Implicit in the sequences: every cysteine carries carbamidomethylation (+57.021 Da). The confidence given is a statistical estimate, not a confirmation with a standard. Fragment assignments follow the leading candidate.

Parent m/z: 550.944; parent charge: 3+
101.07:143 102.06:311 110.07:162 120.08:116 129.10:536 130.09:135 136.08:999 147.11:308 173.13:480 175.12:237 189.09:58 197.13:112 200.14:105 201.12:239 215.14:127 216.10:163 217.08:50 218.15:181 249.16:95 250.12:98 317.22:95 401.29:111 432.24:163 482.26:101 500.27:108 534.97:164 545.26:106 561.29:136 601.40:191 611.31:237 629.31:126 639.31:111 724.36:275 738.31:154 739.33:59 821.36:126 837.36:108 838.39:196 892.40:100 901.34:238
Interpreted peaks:
* 147.11 = y1
* 218.15 = y2
* 317.22 = y3
* 432.24 = y4
* 561.29 = y5
* 838.39 = y7
* 500.27 = b4
* 629.31 = b5
* 129.10 = y1-H2O
* 130.09 = y1-NH3
* 200.14 = y2-H2O
* 201.12 = y2-NH3
* 821.36 = y7-NH3
* 892.40 = y8-NH3
* 482.26 = b4-H2O
* 611.31 = b5-H2O
* 102.06 = a1
* 215.14 = a2
* 545.26 = p-NH3^3
* 136.08 = immonium Y
Leading candidate: EIKEEIANYEDVAK (0.99)
PTMs: none; Chemical formula: C72H115N17O27; Calculated monoisotopic mass: 1649.8148 Da; Species: Mus musculus; Neutral mass: 1649.810 Da; Residues whose order the peaks leave open: E1-E4, I6-A7, N8-Y9

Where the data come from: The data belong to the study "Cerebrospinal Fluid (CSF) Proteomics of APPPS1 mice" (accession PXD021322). The sample originates from Mus musculus. Conditions of this sample: material: cerebrospinal fluid; time: adult. Protease: trypsin. Instrument used: Q Exactive. Fragmentation used: HCD.